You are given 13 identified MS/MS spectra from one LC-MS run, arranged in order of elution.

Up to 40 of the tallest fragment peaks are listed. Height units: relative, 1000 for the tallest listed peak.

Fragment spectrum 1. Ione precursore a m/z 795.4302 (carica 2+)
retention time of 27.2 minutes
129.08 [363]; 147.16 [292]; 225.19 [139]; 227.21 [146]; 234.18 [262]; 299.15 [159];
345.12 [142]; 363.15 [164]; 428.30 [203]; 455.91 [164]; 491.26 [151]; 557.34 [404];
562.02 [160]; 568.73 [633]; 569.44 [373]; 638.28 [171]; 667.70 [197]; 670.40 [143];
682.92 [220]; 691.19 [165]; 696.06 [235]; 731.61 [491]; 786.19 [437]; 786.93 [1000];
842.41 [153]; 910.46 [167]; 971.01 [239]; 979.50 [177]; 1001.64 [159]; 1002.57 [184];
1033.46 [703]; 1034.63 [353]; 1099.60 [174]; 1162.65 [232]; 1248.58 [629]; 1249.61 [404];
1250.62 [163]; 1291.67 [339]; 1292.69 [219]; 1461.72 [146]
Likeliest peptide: KAVEEPLNAFKESK (firm, 99%)
Calculated mass: 1588.8461 Da
Precursor error: -0.1 ppm
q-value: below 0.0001
Precursor neutral mass: 1588.846 Da
Explained peaks: y1-H2O 129.08; y1 147.16; y2 234.18; b3 299.15; y3-H2O 345.12; y3 363.15; b4 428.30; y4 491.26; b5 557.34; y5 638.28; y12^2 696.06; y13^2 731.61; precursor-H2O^2 786.19; y9 1033.46; y9+i 1034.63; b10 1099.60; y10 1162.65; y11 1291.67; y11+i 1292.69; y13 1461.72

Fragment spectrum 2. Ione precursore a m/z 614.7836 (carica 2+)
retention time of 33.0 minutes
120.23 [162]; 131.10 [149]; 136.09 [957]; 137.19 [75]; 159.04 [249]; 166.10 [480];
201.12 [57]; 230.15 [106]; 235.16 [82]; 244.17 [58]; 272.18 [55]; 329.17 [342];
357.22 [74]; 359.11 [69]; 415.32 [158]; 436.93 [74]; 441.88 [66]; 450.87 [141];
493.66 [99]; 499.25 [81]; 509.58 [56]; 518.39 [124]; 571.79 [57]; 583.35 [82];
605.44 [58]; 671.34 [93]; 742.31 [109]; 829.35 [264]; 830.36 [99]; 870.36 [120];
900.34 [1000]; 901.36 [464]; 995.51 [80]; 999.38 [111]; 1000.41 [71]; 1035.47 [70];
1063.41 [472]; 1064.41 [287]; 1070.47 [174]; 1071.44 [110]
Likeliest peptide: SAAEARQDAYF (firm, 99%)
Calculated mass: 1227.5520 Da
Precursor error: +0.5 ppm
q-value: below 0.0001
Precursor neutral mass: 1227.553 Da
Explained peaks: F immonium 120.23; a2 131.10; Y immonium 136.09; b2 159.04; y1 166.10; b3 230.15; y2 329.17; b4 359.11; b8^2 415.32; b9^2 450.87; b8 829.35; b8+i 830.36; y7 870.36; b9 900.34; b9+i 901.36; y8 999.38; y8+i 1000.41; a10 1035.47; b10 1063.41; b10+i 1064.41; y9 1070.47; y9+i 1071.44

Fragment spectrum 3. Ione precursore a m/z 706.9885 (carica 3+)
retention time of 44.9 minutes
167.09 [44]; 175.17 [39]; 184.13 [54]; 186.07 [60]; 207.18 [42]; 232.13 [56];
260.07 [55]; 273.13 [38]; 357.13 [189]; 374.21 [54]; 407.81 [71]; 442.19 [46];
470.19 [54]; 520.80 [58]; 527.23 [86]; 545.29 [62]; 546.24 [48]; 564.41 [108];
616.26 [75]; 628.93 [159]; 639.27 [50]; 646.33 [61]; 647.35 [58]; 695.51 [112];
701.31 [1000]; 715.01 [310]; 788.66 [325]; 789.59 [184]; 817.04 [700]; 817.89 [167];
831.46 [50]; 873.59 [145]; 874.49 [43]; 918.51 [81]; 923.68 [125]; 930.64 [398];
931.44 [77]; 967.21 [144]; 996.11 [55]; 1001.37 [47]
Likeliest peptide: QMNLGFGDESPEPEARGER (firm, 99%)
Calculated mass: 2117.9436 Da
Precursor error: +0.0 ppm
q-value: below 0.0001
Precursor neutral mass: 2117.944 Da
Explained peaks: y1 175.17; a2 232.13; b2 260.07; b3-NH3 357.13; b3 374.21; y7^2 407.81; b4-NH3 470.19; y9^2 520.80; b5-NH3 527.23; y10^2 564.41; y11^2 628.93; precursor-H2O^3 701.31; y13^2 715.01; y14^2 788.66; y15^2 817.04; y16^2 873.59; y17^2 930.64; y18^2 996.11

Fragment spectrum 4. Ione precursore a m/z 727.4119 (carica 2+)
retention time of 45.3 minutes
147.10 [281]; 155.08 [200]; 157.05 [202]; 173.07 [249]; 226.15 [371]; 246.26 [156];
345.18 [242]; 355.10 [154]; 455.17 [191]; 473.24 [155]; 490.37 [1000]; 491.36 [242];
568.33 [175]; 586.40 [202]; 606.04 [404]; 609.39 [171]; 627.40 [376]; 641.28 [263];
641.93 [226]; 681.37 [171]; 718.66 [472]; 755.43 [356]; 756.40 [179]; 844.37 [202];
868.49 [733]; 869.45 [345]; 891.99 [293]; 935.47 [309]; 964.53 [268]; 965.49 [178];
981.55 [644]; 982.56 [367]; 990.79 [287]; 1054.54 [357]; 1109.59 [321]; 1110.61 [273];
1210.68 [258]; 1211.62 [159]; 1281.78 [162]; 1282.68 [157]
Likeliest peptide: ATATQLLQHPFVK (firm, 99%)
Calculated mass: 1452.8089 Da
Precursor error: +0.2 ppm
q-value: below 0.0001
Precursor neutral mass: 1452.809 Da
Explained peaks: y1 147.10; b2-H2O 155.08; b2 173.07; b3-H2O 226.15; y2 246.26; b4 345.18; b5-H2O 455.17; b5 473.24; y4 490.37; y4+i 491.36; b6-H2O 568.33; b6 586.40; y10^2 606.04; y5-H2O 609.39; y5 627.40; y11^2 641.28; b7-H2O 681.37; precursor-H2O^2 718.66; y6 755.43; y6+i 756.40; y7 868.49; y7+i 869.45; b9 964.53; b9+i 965.49; y8 981.55; y8+i 982.56; y9 1109.59; y9+i 1110.61; y10 1210.68; y10+i 1211.62; y11 1281.78; y11+i 1282.68

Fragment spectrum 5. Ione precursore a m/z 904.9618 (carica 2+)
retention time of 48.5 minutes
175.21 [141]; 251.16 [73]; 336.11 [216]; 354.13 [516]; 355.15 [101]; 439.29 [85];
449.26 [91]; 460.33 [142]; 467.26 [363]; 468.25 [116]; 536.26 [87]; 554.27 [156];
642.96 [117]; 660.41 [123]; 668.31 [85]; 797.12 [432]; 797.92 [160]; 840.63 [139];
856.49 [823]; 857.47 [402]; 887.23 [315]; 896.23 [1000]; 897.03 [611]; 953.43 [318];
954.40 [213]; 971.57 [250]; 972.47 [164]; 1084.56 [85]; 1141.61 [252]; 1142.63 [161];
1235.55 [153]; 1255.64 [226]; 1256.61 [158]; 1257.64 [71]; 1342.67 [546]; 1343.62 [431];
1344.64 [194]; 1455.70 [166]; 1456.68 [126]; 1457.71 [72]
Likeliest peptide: ESHLSNGLDPVAETAIR (firm, 99%)
Calculated mass: 1807.9064 Da
Precursor error: +1.4 ppm
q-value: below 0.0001
Precursor neutral mass: 1807.909 Da
Explained peaks: y1 175.21; b3-H2O 336.11; b3 354.13; b3+i 355.15; a4 439.29; b4-H2O 449.26; y4 460.33; b4 467.26; b4+i 468.25; b5-H2O 536.26; b5 554.27; y6 660.41; b6 668.31; y15^2 797.12; y16^2 840.63; y8 856.49; y8+i 857.47; precursor-H2O^2 896.23; b9 953.43; b9+i 954.40; y9 971.57; y9+i 972.47; y10 1084.56; y11 1141.61; y11+i 1142.63; y12 1255.64; y12+i 1256.61; y13 1342.67; y13+i 1343.62; y14 1455.70; y14+i 1456.68

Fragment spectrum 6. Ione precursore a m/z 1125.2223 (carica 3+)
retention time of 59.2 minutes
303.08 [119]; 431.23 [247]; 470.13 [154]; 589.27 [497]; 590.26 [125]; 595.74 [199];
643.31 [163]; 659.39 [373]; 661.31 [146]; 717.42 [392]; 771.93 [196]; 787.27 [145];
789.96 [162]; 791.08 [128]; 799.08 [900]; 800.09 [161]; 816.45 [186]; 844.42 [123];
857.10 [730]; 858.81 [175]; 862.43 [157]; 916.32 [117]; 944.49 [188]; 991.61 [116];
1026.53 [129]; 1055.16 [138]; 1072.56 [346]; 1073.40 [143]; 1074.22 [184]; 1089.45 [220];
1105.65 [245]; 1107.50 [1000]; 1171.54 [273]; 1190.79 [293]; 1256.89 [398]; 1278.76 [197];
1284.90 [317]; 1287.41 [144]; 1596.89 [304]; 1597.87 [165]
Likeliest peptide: ASETVSEASPSSTASQTGVPTQVVQQVQGTQQR (good, 90%)
Calculated mass: 3372.6393 Da
Precursor error: +1.7 ppm
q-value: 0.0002
Precursor neutral mass: 3372.645 Da
Explained peaks: y2 303.08; y3 431.23; b5-H2O 470.13; y5 589.27; y5+i 590.26; y6 717.42; y14^2 799.08; y7 816.45; b9-H2O 844.42; b9 862.43; y8 944.49; y18^2 991.61; y19-NH3^2 or y19-H2O^2 1026.53; y9 1072.56; y9+i 1073.40; y10 1171.54; y24^2 1256.89; y14 1596.89; y14+i 1597.87

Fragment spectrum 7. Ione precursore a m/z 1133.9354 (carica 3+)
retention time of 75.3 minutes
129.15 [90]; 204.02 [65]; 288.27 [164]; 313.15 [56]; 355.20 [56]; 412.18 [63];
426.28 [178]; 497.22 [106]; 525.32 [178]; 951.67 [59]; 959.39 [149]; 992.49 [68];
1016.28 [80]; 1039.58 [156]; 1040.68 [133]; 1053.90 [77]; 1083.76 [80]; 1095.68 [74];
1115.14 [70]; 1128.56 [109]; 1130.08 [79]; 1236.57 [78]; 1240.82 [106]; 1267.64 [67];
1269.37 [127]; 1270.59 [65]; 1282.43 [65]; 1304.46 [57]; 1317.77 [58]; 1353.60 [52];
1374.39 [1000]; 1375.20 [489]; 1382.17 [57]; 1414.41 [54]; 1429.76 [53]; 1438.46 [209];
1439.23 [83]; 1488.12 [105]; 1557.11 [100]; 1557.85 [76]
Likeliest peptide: GALLAVKPLGPTAAFSASQIPSEREDVQYDLR (good, 90%)
Calculated mass: 3398.7834 Da
Precursor error: +0.3 ppm
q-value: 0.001
Precursor neutral mass: 3398.784 Da
Explained peaks: b2 129.15; y2 288.27; b4 355.20; b5 426.28; b6 525.32; y26^3 959.39; y27^3 992.49; y28^3 1016.28; b22^2 1039.58; y29^3 1053.90; y31^3 1115.14; y22^2 1240.82; y23^2 1269.37; b27^2 1353.60; y25^2 1374.39; y26^2 1438.46; y27^2 1488.12; b30^2 1557.11

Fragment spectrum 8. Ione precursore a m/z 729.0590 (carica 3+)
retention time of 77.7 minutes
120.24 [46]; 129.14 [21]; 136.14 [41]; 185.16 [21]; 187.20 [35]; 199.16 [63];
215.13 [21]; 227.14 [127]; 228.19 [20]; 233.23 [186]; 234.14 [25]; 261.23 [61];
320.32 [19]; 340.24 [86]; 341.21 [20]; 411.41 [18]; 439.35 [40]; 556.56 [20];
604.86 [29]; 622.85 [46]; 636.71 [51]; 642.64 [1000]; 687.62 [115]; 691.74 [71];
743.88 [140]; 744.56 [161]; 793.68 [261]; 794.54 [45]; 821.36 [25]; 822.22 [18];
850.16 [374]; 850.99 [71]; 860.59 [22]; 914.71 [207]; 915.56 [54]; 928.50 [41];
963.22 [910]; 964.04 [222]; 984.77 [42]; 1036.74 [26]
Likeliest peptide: LFPELVLEQQLDRETQAR (firm, 99%)
Calculated mass: 2184.1539 Da
Precursor error: +0.6 ppm
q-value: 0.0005
Precursor neutral mass: 2184.155 Da
Explained peaks: F immonium 120.24; a2 233.23; b2 261.23; b3-H2O 340.24; y10^2 622.85; y16^3 642.64; y11^2 687.62; y12^2 743.88; y13^2 793.68; y14^2 850.16; y15^2 914.71; y16^2 963.22; y17^2 1036.74

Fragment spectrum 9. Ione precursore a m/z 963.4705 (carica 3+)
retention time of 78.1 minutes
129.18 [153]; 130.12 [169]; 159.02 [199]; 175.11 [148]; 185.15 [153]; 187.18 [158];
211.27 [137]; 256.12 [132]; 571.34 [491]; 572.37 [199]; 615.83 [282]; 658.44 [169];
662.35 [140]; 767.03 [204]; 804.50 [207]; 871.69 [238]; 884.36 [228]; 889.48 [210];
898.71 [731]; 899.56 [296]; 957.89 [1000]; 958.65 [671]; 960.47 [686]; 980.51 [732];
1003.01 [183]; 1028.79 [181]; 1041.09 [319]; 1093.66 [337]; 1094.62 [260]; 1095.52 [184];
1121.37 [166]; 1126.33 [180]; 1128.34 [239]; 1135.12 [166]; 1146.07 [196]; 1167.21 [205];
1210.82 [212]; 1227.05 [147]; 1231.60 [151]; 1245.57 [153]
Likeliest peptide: ERELNNQNPWTFEHIATANMFGIR (good, 90%)
Calculated mass: 2887.3824 Da
Precursor error: +2.5 ppm
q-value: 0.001
Precursor neutral mass: 2887.390 Da
Explained peaks: W immonium 159.02; y1 175.11; y11^2 615.83; y14^2 804.50; b7 884.36; b14^2 898.71; precursor-H2O^3 957.89; y9 980.51; y17^2 1003.01; b17^2 1041.09; y10 1093.66; y10+i 1094.62

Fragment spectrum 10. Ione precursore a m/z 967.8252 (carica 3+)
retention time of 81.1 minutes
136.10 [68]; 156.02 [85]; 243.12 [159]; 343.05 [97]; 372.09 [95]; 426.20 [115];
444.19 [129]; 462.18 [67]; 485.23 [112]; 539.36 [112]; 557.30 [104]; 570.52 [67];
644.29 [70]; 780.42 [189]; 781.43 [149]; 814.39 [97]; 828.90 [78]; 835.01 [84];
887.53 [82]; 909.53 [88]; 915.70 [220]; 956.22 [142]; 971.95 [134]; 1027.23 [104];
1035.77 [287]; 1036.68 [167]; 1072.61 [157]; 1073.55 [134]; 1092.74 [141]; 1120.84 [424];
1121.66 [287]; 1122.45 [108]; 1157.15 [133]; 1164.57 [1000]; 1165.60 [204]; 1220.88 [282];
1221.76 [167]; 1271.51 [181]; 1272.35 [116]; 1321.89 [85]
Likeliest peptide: DGSTTLSGIQLGNRVSSGVYEPVVIESH (firm, 99%)
Calculated mass: 2900.4516 Da
Precursor error: +0.8 ppm
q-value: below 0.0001
Precursor neutral mass: 2900.454 Da
Explained peaks: Y immonium 136.10; y1 156.02; y2 243.12; b4-H2O 343.05; y3 372.09; b5-H2O 444.19; b5 462.18; y4 485.23; b6-H2O 557.30; b7-H2O 644.29; y7 780.42; b9-H2O or y23^3 814.39; y8 909.53; b19^2 915.70; y18^2 971.95; y19^2 1035.77; y9 1072.61; y21^2 1120.84; y22^2 1164.57; y23^2 1220.88; y24^2 1271.51; y25^2 1321.89

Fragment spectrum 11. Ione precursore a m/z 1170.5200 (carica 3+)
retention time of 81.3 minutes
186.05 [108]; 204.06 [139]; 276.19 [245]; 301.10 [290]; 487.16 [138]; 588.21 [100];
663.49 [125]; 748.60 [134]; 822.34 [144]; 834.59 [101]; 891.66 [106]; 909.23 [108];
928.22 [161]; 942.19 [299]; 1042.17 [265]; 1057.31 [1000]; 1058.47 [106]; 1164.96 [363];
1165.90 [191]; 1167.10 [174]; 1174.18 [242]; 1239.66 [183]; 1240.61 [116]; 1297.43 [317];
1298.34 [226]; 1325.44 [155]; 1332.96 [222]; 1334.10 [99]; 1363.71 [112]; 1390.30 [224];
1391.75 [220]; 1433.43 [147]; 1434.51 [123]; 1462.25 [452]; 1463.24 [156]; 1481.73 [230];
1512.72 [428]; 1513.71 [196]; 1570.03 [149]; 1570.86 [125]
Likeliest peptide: ANDADTGSNADMTYSITNGDGIGVFSISTDKDTR (firm, 99%)
Calculated mass: 3508.5536 Da
Precursor error: -4.4 ppm
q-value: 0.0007
Precursor neutral mass: 3508.538 Da
Explained peaks: b2 186.05; y2 276.19; b3 301.10; b5 487.16; b6 588.21; y12^2 663.49; y14^2 748.60; y7 822.34; y16^2 834.59; y17^2 891.66; y18^2 942.19; y20^2 1042.17; y22^2 1174.18; y23^2 1239.66; y24^2 1297.43; y12 1325.44; y25^2 1332.96; y27^2 1433.43; y30^2 1570.03

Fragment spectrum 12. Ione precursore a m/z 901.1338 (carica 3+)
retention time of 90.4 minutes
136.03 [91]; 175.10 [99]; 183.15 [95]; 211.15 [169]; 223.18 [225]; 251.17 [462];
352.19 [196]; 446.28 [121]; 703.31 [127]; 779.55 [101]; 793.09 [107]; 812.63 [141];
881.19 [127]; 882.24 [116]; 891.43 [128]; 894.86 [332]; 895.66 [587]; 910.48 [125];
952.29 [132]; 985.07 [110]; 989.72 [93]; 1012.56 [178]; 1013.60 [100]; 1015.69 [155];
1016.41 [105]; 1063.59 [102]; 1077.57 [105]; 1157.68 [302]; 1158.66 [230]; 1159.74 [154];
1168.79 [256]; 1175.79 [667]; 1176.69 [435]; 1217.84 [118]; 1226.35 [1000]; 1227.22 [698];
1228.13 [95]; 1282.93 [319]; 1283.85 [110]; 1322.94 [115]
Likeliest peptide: HLTPLGREFEGEEEYLEILGITR (good, 90%)
Calculated mass: 2700.3759 Da
Precursor error: +1.4 ppm
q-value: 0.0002
Precursor neutral mass: 2700.380 Da
Explained peaks: Y immonium 136.03; y1 175.10; a2 223.18; b2 251.17; b3 352.19; y4 446.28; b15^2 894.86; b17^2 1015.69; y9 1077.57; y20^2 1175.79; y21^2 1226.35; y22^2 1282.93

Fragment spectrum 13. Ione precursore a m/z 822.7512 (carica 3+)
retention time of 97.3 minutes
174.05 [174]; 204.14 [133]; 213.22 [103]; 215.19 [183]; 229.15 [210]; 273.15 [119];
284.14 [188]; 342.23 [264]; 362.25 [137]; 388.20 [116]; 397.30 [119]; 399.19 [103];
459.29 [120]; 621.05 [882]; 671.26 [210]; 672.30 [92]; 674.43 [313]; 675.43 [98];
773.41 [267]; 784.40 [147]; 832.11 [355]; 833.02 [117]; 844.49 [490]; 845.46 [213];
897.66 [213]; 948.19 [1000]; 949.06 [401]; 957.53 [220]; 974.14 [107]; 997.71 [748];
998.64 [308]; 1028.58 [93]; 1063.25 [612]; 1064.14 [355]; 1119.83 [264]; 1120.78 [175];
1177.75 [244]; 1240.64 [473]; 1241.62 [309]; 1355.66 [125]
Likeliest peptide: IDIMVTMGFARDEINDALVSQK (good, 90%)
Calculated mass: 2465.2294 Da
Precursor error: +0.9 ppm
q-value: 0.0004
Precursor neutral mass: 2465.232 Da
Explained peaks: b2 229.15; b3 342.23; y3 362.25; y15^2 832.11; y16^2 897.66; y17^2 948.19; y18^2 997.71; y19^2 1063.25; y20^2 1119.83

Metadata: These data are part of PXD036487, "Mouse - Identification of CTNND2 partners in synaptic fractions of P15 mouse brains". The sample was taken from Mus musculus. Digestion was done with trypsin. Acquired on Orbitrap Fusion with HCD. MS2 resolution: low (0.5 m/z tolerance).